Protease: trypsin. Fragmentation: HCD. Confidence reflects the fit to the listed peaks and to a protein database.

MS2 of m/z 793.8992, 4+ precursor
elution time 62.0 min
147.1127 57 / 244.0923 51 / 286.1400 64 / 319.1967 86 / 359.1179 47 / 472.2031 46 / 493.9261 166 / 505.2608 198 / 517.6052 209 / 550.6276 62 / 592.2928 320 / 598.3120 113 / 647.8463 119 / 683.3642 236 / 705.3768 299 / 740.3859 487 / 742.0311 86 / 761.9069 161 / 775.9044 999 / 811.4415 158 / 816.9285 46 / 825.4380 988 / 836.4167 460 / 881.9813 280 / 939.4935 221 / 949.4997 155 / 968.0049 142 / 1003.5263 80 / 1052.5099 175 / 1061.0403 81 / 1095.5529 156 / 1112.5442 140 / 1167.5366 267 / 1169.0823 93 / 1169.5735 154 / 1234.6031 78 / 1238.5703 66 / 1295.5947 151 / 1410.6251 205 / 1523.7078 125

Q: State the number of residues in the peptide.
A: It has 31 residues.

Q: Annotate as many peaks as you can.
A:
147.1127	y1+
319.1967	y3+
505.2608	y5+
592.2928	y6+
705.3768	y7+
836.4167	y8+
949.4997	y9+
1052.5099	y10+
1167.5366	y11+
1238.5703	y12+
1295.5947	y13+
1410.6251	y14+
1523.7078	y15+
598.3120	b11++
647.8463	b12++
683.3642	b13++
740.3859	b14++
493.9261	b14+++
775.9044	b15++
517.6052	b15+++
825.4380	b16++
550.6276	b16+++
881.9813	b17++
939.4935	b18++
968.0049	b19++
1003.5263	b20++
1061.0403	b21++
1112.5442	b22++
742.0311	b22+++
1169.0823	b23++
1234.6031	b24++
816.9285	b16-NH3++
244.0923	internal DGA
286.1400	internal DVA
359.1179	internal DGAD

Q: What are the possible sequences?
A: KPRPTRAEGSDVANAVLDGADCIMLSGETAK (high)

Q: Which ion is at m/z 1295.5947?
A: What appears at m/z 1295.5947 is y13+, namely the last 13 residues (GADCIMLSGETAK), charge 1+.

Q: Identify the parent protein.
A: Pyruvate kinase PKM (PKM, P14618, Homo sapiens), residues 337 to 367 (not unique: other genes encoding it, 1).

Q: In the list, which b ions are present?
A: b11, b12, b13, b14, b15, b16, b17, b18, b19, b20, b21, b22, b23 and b24.

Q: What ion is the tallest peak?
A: The peak at m/z 775.9044 is assigned to b15++, which represents the first 15 residues (KPRPTRAEGSDVANA), charge 2+.